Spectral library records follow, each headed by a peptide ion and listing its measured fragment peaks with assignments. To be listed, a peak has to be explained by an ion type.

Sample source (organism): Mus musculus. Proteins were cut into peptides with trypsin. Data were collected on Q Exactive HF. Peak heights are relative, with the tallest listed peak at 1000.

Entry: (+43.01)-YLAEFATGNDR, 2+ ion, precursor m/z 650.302
120.0808 = 95 <immonium F>
136.0758 = 346 <immonium Y>
157.1334 = 51 <internal LA-CO>
158.0923 = 18 <y1-NH3+>
173.0923 = 48 <internal AT>
175.1191 = 322 <y1+>
179.0816 = 732 <a1+>
185.1283 = 122 <internal LA>
201.0873 = 125 <internal AE>
207.0765 = 976 <b1+>
273.1193 = 59 <y2-NH3+>
290.1458 = 31 <y2+>
314.1715 = 129 <internal LAE>
320.1603 = 1000 <b2+>
348.1536 = 25 <internal AEF>
387.1625 = 23 <y3-NH3+>
391.1969 = 422 <b3+>
404.1884 = 23 <y3+>
444.1810 = 22 <y4-NH3+>
461.2090 = 314 <y4+>
520.2389 = 165 <b4+>
544.2501 = 19 <y5-H2O+>
545.2322 = 79 <y5-NH3+>
562.2576 = 468 <y5+>
633.2940 = 623 <y6+>
667.3079 = 18 <b5+>
762.3537 = 40 <y7-H2O+>
780.3625 = 953 <y7+>
891.3932 = 109 <y8-H2O+>
909.4037 = 562 <y8+>
980.4408 = 703 <y9+>
1093.5264 = 165 <y10+>
How sure: 90%

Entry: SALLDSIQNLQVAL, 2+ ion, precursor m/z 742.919
131.0815 = 163 <a2+>
132.1019 = 449 <y1+>
159.0762 = 355 <b2+>
185.1297 = 62 <y2-H2O+>
203.1390 = 698 <y2+>
254.1496 = 101 <b3-H2O+>
272.1602 = 1000 <b3+>
298.1400 = 103 <internal LDS-H2O>
299.1717 = 64 <internal QVA>
302.2072 = 63 <y3+>
316.1508 = 65 <internal LDS>
342.2018 = 173 <internal LLD>
356.1924 = 374 <internal IQN>
357.2498 = 84 <a4+>
367.2334 = 70 <b4-H2O+>
385.2452 = 176 <b4+>
412.2524 = 75 <y4-H2O+>
443.2267 = 78 <internal SIQN>
455.2623 = 75 <internal NLQV>
482.2612 = 99 <b5-H2O+>
484.2518 = 111 <internal QNLQ>
500.2721 = 176 <b5+>
569.2957 = 226 <b6-H2O+>
587.3022 = 177 <b6+>
682.3742 = 155 <b7-H2O+>
700.3917 = 89 <b7+>
810.4357 = 40 <b8-H2O+>
828.4490 = 96 <b8+>
924.4775 = 117 <b9-H2O+>
925.4677 = 132 <b9-NH3+>
942.4875 = 426 <b9+>
1037.5608 = 38 <b10-H2O+>
1055.5646 = 261 <b10+>
How sure: 99%

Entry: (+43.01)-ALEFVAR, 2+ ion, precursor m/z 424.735
72.0814 = 82 <immonium V>
84.0450 = 20 <immonium E-H2O>
86.0969 = 1000 <immonium L/I>
87.0558 = 137 <a1+>
102.0554 = 50 <immonium E>
115.0506 = 200 <b1+>
120.0811 = 76 <immonium F>
158.0927 = 42 <y1-NH3+>
175.1192 = 245 <y1+>
200.1393 = 110 <a2+>
215.1395 = 101 <internal LE-CO>
219.1498 = 35 <internal FV-CO>
229.1295 = 104 <y2-NH3+>
243.1345 = 102 <internal LE>
246.1561 = 152 <y2+>
247.1457 = 27 <internal FV>
249.1239 = 26 <internal EF-CO>
259.1080 = 12 <internal EF-H2O>
277.1178 = 48 <internal EF>
328.1960 = 35 <y3-NH3+>
345.2246 = 182 <y3+>
357.1780 = 42 <b3+>
475.2673 = 18 <y4-NH3+>
492.2932 = 625 <y4+>
621.3356 = 439 <y5+>
734.4198 = 44 <y6+>
How sure: 90%

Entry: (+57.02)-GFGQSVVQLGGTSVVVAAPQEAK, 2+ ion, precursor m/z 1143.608
186.0881 = 34 <internal GQ>
198.0872 = 19 <internal QS-H2O>
198.1233 = 16 <internal PQ-CO>
205.0975 = 19 <internal FG>
216.0976 = 28 <internal QS>
218.1501 = 30 <y2+>
226.1185 = 110 <internal PQ>
228.1341 = 29 <internal VQ>
234.1237 = 309 <a2+>
242.1497 = 19 <internal QL>
255.1093 = 48 <internal GQS-H2O>
262.1185 = 248 <b2+>
273.1200 = 37 <internal GQS>
297.1553 = 27 <internal APQ>
319.1404 = 73 <b3+>
329.1818 = 88 <y3-H2O+>
333.1557 = 27 <internal FGQ>
341.2182 = 22 <internal VQL>
347.1920 = 49 <y3+>
355.1607 = 152 <internal PQE>
414.2352 = 19 <internal QSVV>
426.1959 = 180 <internal APQE>
429.1886 = 25 <b4-H2O+>
447.1981 = 209 <b4+>
457.2368 = 23 <y4-H2O+>
516.2191 = 82 <b5-H2O+>
534.2301 = 106 <b5+>
554.2958 = 50 <y5-H2O+>
572.3036 = 1000 <y5+>
605.3036 = 34 <a6+>
615.2852 = 86 <b6-H2O+>
616.2759 = 146 <b6-NH3+>
625.3317 = 80 <y6-H2O+>
633.3023 = 43 <b6+>
643.3402 = 342 <y6+>
714.3770 = 223 <y7+>
732.3658 = 46 <b7+>
813.4459 = 215 <y8+>
860.4222 = 44 <b8+>
912.5134 = 144 <y9+>
956.4814 = 19 <b9-NH3+>
973.5108 = 43 <b9+>
1086.5861 = 42 <y22++>
1098.6127 = 83 <y11+>
1256.6816 = 35 <y13+>
1313.7063 = 332 <y14+>
1426.8011 = 60 <y15+>
1537.8273 = 55 <y16-NH3+>
1653.9172 = 126 <y17+>
How sure: 85%